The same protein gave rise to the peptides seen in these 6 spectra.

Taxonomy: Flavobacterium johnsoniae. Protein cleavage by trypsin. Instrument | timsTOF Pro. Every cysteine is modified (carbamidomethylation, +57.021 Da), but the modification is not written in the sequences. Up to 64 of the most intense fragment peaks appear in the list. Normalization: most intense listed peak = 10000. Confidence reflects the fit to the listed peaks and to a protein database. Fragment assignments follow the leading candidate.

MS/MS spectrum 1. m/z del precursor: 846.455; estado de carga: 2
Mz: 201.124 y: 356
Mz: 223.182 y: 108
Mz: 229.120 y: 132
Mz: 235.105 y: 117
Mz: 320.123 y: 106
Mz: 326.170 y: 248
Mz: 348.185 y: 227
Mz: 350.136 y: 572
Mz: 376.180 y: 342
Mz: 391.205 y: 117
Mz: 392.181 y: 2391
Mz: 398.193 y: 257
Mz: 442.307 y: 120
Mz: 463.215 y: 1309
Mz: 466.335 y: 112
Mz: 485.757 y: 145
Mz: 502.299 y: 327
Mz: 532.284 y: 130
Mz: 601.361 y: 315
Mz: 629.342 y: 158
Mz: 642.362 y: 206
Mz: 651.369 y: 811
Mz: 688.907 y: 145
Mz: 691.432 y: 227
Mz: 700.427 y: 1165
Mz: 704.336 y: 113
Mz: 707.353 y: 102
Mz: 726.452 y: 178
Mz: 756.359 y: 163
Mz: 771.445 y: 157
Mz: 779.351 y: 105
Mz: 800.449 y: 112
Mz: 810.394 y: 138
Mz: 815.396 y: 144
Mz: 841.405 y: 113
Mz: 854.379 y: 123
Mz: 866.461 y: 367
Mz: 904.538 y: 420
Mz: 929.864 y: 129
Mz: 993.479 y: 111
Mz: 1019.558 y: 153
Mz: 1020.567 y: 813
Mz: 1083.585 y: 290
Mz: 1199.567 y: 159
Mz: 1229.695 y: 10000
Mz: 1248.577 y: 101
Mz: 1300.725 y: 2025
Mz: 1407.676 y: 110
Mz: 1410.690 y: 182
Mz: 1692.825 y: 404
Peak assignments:
m/z 1229.695: y12
m/z 392.181: b3
m/z 1300.725: y13
m/z 463.215: b4
m/z 700.427: y7
m/z 904.538: y9
m/z 201.124: a2
m/z 502.299: y5
m/z 601.361: y6
m/z 326.170: PLD internal
m/z 642.362: y13-17^2
m/z 1019.558: y10
m/z 229.120: b2
m/z 320.123: DGF internal
Sequences that fit:
* DIYAPLDGFVVNAGIK: 99%

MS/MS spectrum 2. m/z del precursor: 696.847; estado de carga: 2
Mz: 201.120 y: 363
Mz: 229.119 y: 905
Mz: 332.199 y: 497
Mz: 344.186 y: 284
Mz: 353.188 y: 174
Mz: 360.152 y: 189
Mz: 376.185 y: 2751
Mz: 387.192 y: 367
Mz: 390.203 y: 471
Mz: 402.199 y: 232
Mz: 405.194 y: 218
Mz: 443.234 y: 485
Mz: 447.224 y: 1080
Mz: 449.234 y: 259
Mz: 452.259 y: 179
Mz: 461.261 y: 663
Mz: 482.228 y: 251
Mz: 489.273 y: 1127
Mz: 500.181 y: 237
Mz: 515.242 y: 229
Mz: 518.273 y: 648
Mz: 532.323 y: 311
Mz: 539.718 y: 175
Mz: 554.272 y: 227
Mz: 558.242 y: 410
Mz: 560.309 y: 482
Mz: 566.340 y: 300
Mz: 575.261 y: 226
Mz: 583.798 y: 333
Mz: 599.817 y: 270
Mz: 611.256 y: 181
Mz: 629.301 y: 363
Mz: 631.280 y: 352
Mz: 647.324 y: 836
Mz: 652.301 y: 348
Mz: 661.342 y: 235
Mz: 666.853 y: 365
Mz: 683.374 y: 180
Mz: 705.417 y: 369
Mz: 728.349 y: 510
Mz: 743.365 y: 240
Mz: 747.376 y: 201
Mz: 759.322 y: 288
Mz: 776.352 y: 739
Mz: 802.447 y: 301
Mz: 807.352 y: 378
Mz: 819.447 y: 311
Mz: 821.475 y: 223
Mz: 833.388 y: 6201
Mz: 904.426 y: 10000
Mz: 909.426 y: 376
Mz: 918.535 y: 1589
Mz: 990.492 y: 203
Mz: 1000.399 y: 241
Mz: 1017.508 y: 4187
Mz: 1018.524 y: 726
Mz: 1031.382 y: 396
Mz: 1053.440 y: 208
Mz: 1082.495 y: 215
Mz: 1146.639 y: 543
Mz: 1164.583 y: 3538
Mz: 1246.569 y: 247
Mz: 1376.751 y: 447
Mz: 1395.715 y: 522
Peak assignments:
m/z 904.426: y8
m/z 833.388: y7
m/z 1017.508: y9
m/z 1164.583: y10
m/z 376.185: b3
m/z 489.273: b4
m/z 229.119: b2
m/z 647.324: y5
m/z 776.352: y6
m/z 518.273: y4
m/z 728.349: b7-18
m/z 332.199: FIA internal
m/z 560.309: b5
m/z 390.203: EFI internal
m/z 387.192: y3-18
m/z 201.120: a2
m/z 1246.569: b11
m/z 405.194: y3
Sequences that fit:
* VEFIAGEELEEK: 99%

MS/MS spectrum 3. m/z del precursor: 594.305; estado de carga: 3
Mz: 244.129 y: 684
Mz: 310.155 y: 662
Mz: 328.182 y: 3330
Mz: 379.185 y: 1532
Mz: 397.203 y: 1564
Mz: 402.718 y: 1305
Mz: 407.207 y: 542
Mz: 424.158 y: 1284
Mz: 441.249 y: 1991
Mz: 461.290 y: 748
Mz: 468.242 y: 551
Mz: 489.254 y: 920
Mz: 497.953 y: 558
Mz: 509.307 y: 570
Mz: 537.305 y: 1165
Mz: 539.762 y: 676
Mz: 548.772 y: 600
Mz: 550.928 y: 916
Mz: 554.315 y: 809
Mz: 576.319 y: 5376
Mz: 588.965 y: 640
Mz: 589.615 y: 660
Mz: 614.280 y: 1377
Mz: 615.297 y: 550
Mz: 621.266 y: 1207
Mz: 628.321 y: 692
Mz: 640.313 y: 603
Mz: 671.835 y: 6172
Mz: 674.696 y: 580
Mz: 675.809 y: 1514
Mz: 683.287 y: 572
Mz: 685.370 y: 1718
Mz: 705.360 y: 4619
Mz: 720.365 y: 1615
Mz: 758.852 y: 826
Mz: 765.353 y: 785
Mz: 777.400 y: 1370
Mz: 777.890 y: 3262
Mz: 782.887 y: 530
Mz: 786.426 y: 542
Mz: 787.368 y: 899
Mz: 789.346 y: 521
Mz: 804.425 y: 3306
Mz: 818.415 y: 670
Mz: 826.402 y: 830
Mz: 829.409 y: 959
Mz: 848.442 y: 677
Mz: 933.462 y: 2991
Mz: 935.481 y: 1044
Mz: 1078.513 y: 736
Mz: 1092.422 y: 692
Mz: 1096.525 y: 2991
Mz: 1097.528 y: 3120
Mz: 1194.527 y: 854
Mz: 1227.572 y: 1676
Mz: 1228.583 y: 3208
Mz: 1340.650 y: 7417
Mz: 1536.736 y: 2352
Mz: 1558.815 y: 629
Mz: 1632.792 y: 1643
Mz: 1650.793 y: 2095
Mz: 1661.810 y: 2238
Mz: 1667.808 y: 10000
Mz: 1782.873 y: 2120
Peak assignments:
m/z 1667.808: y13
m/z 1340.650: y10
m/z 576.319: y4
m/z 705.360: y5
m/z 804.425: y6
m/z 1097.528: y8 iso1
m/z 933.462: y7
m/z 1096.525: y8
m/z 1536.736: y12-17
m/z 1650.793: y13-17
m/z 441.249: b4
m/z 685.370: b6
m/z 1227.572: y9
m/z 720.365: y11^2
m/z 614.280: y9^2
m/z 777.400: y12^2
m/z 402.718: y6^2
m/z 537.305: b5-17
m/z 461.290: y3
m/z 1078.513: y8-18
m/z 244.129: DK internal
m/z 848.442: b7
m/z 539.762: y8-18^2
m/z 548.772: y8^2
m/z 786.426: y6-18
Sequences that fit:
* LNNVLMYEVEDKWK: 99%

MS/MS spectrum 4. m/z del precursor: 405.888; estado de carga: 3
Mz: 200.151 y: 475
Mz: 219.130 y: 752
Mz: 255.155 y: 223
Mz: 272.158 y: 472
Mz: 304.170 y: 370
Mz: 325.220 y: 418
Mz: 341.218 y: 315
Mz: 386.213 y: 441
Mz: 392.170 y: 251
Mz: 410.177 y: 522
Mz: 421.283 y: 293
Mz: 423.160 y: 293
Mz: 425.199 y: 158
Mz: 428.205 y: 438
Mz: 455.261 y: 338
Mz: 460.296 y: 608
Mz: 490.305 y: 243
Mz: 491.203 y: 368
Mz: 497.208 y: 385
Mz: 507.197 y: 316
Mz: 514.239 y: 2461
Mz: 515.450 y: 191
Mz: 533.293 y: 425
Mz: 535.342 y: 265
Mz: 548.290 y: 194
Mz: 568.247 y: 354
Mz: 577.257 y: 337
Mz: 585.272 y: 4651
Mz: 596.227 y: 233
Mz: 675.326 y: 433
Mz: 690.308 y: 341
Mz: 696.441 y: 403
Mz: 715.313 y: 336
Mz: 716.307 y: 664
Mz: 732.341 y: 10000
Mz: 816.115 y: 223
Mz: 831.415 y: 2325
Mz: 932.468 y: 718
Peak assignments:
m/z 732.341: y6
m/z 585.272: y5
m/z 514.239: y4
m/z 831.415: y7
m/z 932.468: y8
m/z 410.177: y3-17
m/z 497.208: y4-17
m/z 568.247: y5-17
m/z 715.313: y6-17
Sequences that fit:
* IGLTVFASHDR: 99%

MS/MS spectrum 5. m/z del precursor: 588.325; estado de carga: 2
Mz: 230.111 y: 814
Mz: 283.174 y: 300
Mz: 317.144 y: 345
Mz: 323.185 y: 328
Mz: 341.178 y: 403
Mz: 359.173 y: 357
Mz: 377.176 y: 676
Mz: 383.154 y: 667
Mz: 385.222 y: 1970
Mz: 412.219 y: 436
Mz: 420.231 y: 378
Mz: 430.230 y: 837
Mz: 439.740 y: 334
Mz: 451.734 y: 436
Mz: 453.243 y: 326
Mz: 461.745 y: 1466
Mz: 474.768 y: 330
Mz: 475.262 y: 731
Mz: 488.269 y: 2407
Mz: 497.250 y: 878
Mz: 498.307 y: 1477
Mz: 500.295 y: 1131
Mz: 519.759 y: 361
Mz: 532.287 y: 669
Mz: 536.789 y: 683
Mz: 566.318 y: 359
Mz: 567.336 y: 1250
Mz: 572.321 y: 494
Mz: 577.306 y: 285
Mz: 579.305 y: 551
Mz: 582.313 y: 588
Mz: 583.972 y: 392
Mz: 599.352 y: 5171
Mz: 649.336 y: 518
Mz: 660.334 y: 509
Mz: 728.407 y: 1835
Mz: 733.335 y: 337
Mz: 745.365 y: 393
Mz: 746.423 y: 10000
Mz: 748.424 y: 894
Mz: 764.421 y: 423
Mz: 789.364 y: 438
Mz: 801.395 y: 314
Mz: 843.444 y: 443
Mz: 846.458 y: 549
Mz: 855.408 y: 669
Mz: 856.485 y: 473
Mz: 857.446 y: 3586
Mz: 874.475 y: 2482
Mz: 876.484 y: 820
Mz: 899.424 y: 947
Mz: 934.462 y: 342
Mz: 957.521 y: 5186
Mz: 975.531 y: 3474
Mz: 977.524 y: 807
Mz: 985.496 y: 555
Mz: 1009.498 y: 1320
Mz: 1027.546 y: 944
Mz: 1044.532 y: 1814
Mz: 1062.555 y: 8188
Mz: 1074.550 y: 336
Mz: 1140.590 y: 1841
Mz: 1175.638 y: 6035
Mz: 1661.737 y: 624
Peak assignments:
m/z 746.423: y6
m/z 1062.555: y9
m/z 957.521: y8-18
m/z 599.352: y5
m/z 857.446: y7-17
m/z 975.531: y8
m/z 874.475: y7
m/z 488.269: y8^2
m/z 385.222: y3
m/z 728.407: y6-18
m/z 498.307: y4
m/z 430.230: b4
m/z 660.334: b6-18
m/z 412.219: b4-18
m/z 577.306: b5
Sequences that fit:
* ISTQFTLTHK: 99%

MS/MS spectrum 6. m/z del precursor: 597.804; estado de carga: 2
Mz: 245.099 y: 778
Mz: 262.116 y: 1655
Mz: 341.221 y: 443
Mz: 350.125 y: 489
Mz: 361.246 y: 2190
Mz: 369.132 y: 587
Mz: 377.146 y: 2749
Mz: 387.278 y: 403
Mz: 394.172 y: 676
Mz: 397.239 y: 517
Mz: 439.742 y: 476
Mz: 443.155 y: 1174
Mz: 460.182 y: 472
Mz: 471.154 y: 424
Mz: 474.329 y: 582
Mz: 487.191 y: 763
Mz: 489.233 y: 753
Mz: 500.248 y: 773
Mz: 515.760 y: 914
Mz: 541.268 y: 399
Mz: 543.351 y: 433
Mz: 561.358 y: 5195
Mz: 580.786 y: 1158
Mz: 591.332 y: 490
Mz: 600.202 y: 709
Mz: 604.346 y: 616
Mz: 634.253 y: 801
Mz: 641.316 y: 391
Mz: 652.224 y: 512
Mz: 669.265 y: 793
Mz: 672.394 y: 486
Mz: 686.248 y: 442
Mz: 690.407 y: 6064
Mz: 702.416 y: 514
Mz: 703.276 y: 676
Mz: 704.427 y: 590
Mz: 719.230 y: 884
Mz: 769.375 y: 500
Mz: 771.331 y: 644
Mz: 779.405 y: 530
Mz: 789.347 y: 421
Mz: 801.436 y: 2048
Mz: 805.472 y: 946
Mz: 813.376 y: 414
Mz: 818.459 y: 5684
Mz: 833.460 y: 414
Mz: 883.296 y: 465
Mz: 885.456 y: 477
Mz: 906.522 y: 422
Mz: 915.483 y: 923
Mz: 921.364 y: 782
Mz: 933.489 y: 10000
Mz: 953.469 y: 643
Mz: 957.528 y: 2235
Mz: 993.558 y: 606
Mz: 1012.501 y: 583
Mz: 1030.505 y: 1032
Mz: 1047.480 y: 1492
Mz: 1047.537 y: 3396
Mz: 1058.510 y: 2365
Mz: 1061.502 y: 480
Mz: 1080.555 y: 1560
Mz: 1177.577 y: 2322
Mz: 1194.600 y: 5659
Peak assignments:
m/z 933.489: y8
m/z 690.407: y6
m/z 818.459: y7
m/z 1194.600: p
m/z 561.358: y5
m/z 1047.537: y9
m/z 377.146: b3
m/z 361.246: y3
m/z 801.436: y7-17
m/z 262.116: b2
m/z 1030.505: y9-17
m/z 915.483: y8-18
m/z 515.760: y9-17^2
m/z 634.253: b5
m/z 487.191: b4-18
m/z 703.276: b6-18
m/z 474.329: y4
m/z 672.394: y6-18
m/z 543.351: y5-18
Sequences that fit:
* FNDQESITIK: 99%

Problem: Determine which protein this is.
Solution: TonB-dependent receptor, plug (Fjoh_3092, A5FFB9).

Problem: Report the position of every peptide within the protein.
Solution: VEFIAGEELEEK (129-140), IGLTVFASHDR (270-280), ISTQFTLTHK (354-363), FNDQESITIK (364-373), LNNVLMYEVEDKWK (627-640), DIYAPLDGFVVNAGIK (708-723).

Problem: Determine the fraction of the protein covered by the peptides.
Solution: 73 of its 726 residues (10%).